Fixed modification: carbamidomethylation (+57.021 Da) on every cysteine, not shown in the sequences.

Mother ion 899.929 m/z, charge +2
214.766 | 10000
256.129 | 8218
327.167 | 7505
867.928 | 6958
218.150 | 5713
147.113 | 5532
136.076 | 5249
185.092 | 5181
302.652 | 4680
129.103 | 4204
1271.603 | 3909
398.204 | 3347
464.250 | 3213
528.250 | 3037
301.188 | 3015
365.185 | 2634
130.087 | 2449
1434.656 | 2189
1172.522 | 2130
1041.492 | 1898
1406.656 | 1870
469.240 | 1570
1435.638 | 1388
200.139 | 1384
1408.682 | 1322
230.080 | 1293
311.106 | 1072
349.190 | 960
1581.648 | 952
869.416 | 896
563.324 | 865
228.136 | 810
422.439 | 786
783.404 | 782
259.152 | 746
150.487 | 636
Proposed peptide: (ac)-AAAAAAGTREEMVYM(ox)AK
Estimated probability: 99%
Molecular formula: C75H123N21O26S2
Bond coverage: 12 of 16
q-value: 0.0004
Neutral mass: 1797.843 Da
Explained peaks: 256.129 b3; 327.167 b4; 867.928 precursor-64^2+; 218.150 y2; 147.113 y1; 136.076 imm. Y; 185.092 b2; 129.103 y1-18; 1271.603 b13; 398.204 b5; 464.250 y4-64; 528.250 y4; 301.188 y3-64; 365.185 y3; 130.087 y1-17; 1434.656 b14; 1172.522 b12; 1041.492 b11; 469.240 b6; 200.139 y2-18; 1408.682 y13-64; 311.106 YM(ox) internal; 228.136 a3; 783.404 b9

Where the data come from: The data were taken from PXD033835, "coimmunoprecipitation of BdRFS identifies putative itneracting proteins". Taxonomy: Brachypodium distachyon. The sample: material: leaf; health: healthy; extract: co-immunoprecipitation eluate, in-gel trypsin digest. Peptides were generated by digestion with trypsin. Fragmentation by HCD; spectra measured on Q Exactive HF.